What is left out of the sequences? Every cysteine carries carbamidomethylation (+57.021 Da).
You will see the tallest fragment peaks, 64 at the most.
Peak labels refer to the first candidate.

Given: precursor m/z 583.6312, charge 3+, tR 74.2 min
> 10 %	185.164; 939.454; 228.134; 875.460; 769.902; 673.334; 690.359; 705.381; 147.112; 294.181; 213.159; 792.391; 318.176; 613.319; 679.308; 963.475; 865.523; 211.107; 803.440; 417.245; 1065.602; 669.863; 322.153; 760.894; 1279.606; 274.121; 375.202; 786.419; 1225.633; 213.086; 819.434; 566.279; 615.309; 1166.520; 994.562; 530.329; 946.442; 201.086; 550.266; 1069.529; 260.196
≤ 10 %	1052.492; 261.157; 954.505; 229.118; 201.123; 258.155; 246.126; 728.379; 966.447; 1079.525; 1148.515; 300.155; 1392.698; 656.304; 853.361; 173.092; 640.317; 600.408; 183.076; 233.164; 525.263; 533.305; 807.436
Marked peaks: {"y1+ +K": 147.112, "y2+ +N": 261.157, "y3+ +G": 318.176, "y4+ +V": 417.245, "y5+ +I": 530.329, "y6+ +C": 690.359, "y7+ +L": 803.440, "y8+ +C": 963.475, "b6+": 673.334, "b7+ +I": 786.419, "b8+ +C": 946.442, "b6-NH3+": 656.304}
Candidate sequences: {"KMLGNEICLCIVGNK": "secure"}
Mods: only the fixed ones; Protein match: Ras-related protein Rab-21 (RAB21, Q9UL25); Neutral mass: 1747.872 Da; Stretches of unproven order: K1-E6
Likely interfering peptide: LVEALCAEHQINLIK (3+), giving b2+ 213.159, y2+ 260.196, y5+ 600.408, y7+ 865.523, y8+ 994.562, y9+ 1065.602, y10+ 1225.633

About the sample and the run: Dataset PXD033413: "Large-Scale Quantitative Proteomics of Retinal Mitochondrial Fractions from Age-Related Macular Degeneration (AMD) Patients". The sample was obtained from Homo sapiens. The sample: material: retinal pigment epithelium, organelle-enriched fraction; clinical group: early AMD (Minnesota Grading System stage 2). Protein digestion was performed with trypsin. The spectra were recorded on Orbitrap Fusion Lumos.